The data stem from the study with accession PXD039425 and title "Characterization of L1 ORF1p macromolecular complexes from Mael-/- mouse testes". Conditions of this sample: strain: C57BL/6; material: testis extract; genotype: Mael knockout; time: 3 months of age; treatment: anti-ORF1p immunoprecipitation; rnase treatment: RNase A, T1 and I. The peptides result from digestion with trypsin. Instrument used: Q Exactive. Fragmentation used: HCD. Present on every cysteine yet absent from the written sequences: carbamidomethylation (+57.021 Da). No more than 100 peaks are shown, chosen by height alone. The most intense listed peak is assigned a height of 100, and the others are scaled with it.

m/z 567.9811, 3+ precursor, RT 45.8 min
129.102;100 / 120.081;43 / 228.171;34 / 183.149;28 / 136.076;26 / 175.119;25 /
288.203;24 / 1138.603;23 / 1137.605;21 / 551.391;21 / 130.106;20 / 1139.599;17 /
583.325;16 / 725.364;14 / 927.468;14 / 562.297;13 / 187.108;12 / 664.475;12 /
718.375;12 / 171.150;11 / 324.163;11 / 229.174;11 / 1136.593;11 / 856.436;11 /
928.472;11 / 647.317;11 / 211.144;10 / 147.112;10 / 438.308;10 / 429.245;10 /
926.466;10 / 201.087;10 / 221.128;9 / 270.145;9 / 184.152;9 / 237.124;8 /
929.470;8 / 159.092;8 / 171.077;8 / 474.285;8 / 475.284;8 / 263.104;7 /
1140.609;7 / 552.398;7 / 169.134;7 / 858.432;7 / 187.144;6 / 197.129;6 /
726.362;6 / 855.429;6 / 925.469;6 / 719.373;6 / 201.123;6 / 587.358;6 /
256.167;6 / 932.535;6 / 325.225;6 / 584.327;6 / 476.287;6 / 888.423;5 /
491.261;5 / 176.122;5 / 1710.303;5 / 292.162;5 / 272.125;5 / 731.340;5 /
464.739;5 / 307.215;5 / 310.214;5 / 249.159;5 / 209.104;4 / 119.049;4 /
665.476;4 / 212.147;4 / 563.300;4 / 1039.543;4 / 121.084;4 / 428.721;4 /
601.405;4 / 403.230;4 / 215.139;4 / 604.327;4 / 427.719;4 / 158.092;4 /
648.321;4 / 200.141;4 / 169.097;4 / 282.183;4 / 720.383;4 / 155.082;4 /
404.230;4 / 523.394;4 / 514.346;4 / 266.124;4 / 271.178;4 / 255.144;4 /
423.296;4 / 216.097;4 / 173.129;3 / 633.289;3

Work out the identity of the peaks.
175.119	y1
288.203	y2
403.230	y3
647.317	y5
324.163	y5²⁺
325.225	b3
438.308	b4
551.391	b5
664.475	b6
158.092	y1-NH3
271.178	y2-NH3
292.162	y5-CH4SO²⁺
307.215	b3-H2O
211.144	b4-NH3²⁺
523.394	a5
310.214	int PVI
423.296	int PVII
120.081	F immonium
121.084	F immonium M+1
176.122	y1 M+1
552.398	b5 M+1
648.321	y5 M+1
665.476	b6 M+1

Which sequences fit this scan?
KPVIIIFDEPM(ox)DIR 99%